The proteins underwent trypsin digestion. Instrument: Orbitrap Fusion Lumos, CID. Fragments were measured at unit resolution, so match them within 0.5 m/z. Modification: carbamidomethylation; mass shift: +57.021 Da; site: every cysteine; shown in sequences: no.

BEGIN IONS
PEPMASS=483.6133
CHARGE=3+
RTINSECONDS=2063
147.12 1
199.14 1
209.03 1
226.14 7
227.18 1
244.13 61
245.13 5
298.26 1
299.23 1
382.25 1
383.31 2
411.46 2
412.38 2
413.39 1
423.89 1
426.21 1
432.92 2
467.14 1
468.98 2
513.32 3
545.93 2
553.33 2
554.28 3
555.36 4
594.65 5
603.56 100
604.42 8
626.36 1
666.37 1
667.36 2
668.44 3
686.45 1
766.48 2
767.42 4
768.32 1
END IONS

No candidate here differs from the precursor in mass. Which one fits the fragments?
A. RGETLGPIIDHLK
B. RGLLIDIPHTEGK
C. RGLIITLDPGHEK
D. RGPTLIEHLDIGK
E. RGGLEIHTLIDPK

E

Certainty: firm
Annotated peaks: [(226.14, "y2-18"), (244.13, "y2"), (412.38, "y7(2+)"), (432.92, "b8(2+)"), (468.98, "y8(2+)"), (513.32, "b5"), (603.56, "b11(2+)"), (668.44, "y6-18")]